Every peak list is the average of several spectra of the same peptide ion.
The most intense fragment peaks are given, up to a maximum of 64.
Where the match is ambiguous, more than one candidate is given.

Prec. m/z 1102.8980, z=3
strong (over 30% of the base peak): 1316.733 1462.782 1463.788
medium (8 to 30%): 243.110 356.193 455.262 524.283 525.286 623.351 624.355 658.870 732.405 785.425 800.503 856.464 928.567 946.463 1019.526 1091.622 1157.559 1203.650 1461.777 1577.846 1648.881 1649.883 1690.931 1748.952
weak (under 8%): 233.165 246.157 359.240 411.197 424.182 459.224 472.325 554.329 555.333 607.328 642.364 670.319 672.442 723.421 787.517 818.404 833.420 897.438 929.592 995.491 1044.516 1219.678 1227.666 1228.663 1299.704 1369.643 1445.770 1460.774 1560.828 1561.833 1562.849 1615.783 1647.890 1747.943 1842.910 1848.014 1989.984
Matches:
1) FLDEKGQQPNPDFVLN(+0.98)FPQYQGASILLAR	0.85
2) FLDEKGQQPN(+0.98)PDFVLNFPQYQGASILLAR	0.10
Localization is not certain.
Molecular formula: C152H228N38O45
Theoretical neutral mass: 3305.6721 Da
Backbone bonds with an ion: 15 of 28
Residues the ladder does not order: F1-Q7, P9-N10, P11-D12, F13-V14, L15-N16, G22-A23, S24-I25, A28-R29
Fragment ions, taking the likeliest candidate: 1316.733 is y12; 1463.788 is y13; 658.870 is y12++; 1091.622 is y10; 800.503 is y8; 946.463 is b8; 928.567 is y9; 1157.559 is b10; 732.405 is y13++; 1219.678 is y11; 1562.849 is y14-H2O M+2; 818.404 is b7; 1561.833 is y14-H2O M+1; 1044.516 is b18++; 672.442 is y6; 1615.783 is b14; 472.325 is y4; 1560.828 is y14-H2O; 670.319 is int(PNPDFV); 459.224 is int(PDFV); 233.165 is a2; 1299.704 is y12-NH3; 246.157 is y2; 359.240 is y3; 411.197 is int(GQQP); 1369.643 is b12; 424.182 is int(PNPD)

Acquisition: The sample was obtained from Escherichia coli. The method of fragmentation was HCD.